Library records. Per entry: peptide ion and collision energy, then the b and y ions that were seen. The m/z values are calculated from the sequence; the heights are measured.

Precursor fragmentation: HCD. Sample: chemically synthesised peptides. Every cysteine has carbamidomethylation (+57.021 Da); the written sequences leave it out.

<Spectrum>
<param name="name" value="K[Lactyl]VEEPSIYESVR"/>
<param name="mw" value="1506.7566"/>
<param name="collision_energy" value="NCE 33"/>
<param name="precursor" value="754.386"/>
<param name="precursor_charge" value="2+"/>
<mzs>175.119 274.187 300.192 361.219 429.234 475.751 490.262 558.277 653.325 766.409 853.441 950.494 1079.537 1208.579 1307.648</mzs>
<intensities>173 22 266 82 218 52 56 74 109 31 60 999 264 850 135</intensities>
<annotation>"y1" "y2" "b2" "y3" "b3" "y8++" "y4" "b4" "y5" "y6" "y7" "y8" "y9" "y10" "y11"</annotation>
</Spectrum>

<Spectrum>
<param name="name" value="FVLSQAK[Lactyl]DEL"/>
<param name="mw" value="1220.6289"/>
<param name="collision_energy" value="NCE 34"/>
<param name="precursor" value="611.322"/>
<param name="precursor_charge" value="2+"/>
<mzs>132.102 247.144 261.145 360.228 376.171 388.195 447.260 488.253 575.319 576.288 646.356 775.383 846.472 961.499 1090.542</mzs>
<intensities>458 999 57 169 29 33 106 34 83 75 191 14 43 74 14</intensities>
<annotation>"y1" "b2" "y2" "b3" "y3" "y6++" "b4" "y8++" "b5" "y4" "b6" "y6" "b7" "b8" "b9"</annotation>
</Spectrum>

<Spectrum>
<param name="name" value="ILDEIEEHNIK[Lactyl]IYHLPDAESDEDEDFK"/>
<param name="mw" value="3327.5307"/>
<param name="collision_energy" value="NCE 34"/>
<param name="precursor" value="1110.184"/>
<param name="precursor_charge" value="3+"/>
<mzs>147.113 227.175 294.181 342.202 471.245 538.251 703.862 984.379 1093.516 1396.539 1406.716 1519.800</mzs>
<intensities>531 214 377 159 249 138 151 278 180 999 309 219</intensities>
<annotation>"y1" "b2" "y2" "b3" "b4" "y4" "b11++" "y8" "b9" "y12" "b11" "b12"</annotation>
</Spectrum>

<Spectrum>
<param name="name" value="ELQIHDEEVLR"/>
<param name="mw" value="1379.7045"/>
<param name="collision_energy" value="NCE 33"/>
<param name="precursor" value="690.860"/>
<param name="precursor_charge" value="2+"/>
<mzs>175.119 243.134 288.203 371.193 387.271 449.225 505.767 516.314 569.796 621.336 626.338 645.357 736.362 760.384 897.442 994.448 1010.527 1093.516 1138.585</mzs>
<intensities>332 169 58 268 66 470 90 70 82 38 87 254 26 518 999 40 436 26 164</intensities>
<annotation>"y1" "b2" "y2" "b3" "y3" "y7++" "y8++" "y4" "y9++" "b5" "y10++" "y5" "b6" "y6" "y7" "b8" "y8" "b9" "y9"</annotation>
</Spectrum>

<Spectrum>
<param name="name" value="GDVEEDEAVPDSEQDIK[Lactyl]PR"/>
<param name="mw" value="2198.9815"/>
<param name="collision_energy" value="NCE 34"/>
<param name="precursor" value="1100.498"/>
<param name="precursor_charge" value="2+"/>
<mzs>175.119 272.124 272.172 401.167 472.288 585.372 828.457 845.316 1044.532 1159.559 1256.612 1355.680 1426.717 1555.760</mzs>
<intensities>93 56 103 37 59 146 29 46 198 34 999 103 64 48</intensities>
<annotation>"y1" "b3" "y2" "b4" "y3" "y4" "y6" "b8" "y8" "y9" "y10" "y11" "y12" "y13"</annotation>
</Spectrum>

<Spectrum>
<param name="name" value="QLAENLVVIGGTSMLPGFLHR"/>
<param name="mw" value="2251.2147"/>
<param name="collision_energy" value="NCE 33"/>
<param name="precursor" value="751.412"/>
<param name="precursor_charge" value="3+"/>
<mzs>175.119 242.150 363.706 726.405 839.489 867.493 970.525 970.529 1057.561 1215.630 1272.652</mzs>
<intensities>983 125 148 999 196 130 190 190 166 146 224</intensities>
<annotation>"y1" "b2" "y6++" "y6" "y7" "b8" "y18++" "y8" "y9" "y11" "y12"</annotation>
</Spectrum>